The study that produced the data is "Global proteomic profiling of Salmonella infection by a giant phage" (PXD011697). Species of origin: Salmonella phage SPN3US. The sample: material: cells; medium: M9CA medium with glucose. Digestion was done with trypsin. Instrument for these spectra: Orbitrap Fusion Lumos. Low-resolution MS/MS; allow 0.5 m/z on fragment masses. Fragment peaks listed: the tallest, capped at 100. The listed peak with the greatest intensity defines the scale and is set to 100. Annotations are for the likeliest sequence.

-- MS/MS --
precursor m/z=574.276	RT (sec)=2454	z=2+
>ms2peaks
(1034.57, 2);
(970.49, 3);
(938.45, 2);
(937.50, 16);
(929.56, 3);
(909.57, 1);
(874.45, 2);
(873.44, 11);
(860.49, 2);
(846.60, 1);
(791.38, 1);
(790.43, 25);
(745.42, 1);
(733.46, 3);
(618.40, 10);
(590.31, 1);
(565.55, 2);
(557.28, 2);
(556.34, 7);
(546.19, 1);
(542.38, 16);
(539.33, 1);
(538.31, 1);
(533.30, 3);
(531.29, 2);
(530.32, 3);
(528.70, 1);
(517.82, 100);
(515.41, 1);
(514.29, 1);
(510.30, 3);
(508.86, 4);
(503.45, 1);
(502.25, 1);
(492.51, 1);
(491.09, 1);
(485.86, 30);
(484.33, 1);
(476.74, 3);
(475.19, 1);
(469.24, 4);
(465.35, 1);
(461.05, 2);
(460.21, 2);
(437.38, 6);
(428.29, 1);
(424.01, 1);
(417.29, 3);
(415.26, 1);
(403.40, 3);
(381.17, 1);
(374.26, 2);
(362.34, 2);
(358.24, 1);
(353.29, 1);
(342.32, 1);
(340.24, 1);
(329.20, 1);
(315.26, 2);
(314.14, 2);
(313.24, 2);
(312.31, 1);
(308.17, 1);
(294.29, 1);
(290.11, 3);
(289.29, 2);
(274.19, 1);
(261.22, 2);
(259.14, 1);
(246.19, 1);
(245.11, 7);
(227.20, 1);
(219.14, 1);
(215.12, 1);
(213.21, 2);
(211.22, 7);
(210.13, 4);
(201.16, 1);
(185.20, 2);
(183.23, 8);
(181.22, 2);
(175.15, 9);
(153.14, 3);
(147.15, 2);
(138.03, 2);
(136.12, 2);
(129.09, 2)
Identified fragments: {"y1 +R": 175.15, "y2 +D": 290.11, "y3 +I": 403.40, "y5 +SQ": 618.40, "y6 +D": 733.46, "y7 +G": 790.43, "y8 +M[Oxidation]": 937.50, "y8^2": 469.24, "y9^2 +P": 517.82, "b2 +LP": 211.22, "b5 +M[Oxidation]GD": 530.32, "y9-H2O^2": 508.86, "a2": 183.23, "p-H2O^2": 565.55, "y7+i": 791.38, "y8+i": 938.45}
Putative peptide: LPM[Oxidation]GDSQIDR (0.99)
Mods: oxidation on M3
Elemental formula: C46H78N14O18S
Share of listed intensity explained: 52%
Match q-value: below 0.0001
Species: Salmonella phage
Neutral mass: 1146.537 Da